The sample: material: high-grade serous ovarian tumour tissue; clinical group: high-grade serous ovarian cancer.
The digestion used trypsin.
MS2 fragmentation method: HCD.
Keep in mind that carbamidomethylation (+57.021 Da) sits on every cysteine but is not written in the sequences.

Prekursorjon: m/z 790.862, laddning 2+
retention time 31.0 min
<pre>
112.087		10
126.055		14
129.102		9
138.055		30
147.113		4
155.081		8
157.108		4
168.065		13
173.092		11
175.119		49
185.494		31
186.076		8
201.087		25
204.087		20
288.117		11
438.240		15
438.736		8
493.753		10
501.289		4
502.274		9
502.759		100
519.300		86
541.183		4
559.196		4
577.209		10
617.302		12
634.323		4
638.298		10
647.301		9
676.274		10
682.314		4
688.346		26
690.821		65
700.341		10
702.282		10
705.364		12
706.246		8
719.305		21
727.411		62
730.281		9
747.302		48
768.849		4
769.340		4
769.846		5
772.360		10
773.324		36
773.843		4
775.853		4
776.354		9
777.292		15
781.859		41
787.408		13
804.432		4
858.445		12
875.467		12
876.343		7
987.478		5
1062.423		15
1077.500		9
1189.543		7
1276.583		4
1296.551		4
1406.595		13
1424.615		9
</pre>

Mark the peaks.
112.087 (immonium R-NH3) | 157.108 (y1-H2O) | 173.092 (a2) | 175.119 (y1) | 201.087 (b2) | 288.117 (b3) | 438.240 (y8^2) | 493.753 (y9-H2O^2) | 501.289 (y4-H2O) | 502.274 (y4-NH3) | 502.759 (y9^2) | 519.300 (y4) | 559.196 (b6-H2O) | 577.209 (b6) | 617.302 (y5-NH3) | 634.323 (y5) | 638.298 (y12-H2O^2) | 647.301 (y12^2) | 682.314 (y13-NH3^2) | 688.346 (y6-NH3) | 690.821 (y13^2) | 705.364 (y6) | 706.246 (b7) | 777.292 (b8) | 781.859 (precursor-H2O^2) | 787.408 (y7-NH3) | 804.432 (y7) | 858.445 (y8-NH3) | 875.467 (y8) | 987.478 (y9-NH3) | 1062.423 (b11) | 1189.543 (y11-NH3) | 1276.583 (y12-NH3) | 1406.595 (b14)

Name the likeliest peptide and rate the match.
AESSSDEAVADTSRR 0.99

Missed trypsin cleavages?
1: after R14.

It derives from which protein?
Laminin subunit alpha-4 (LAMA4, Q16363), residues 683 to 697.

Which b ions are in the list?
b2, b3, b6, b7, b8, b11 and b14.

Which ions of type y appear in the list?
y1, y4, y5, y6, y7, y8, y9, y12 and y13.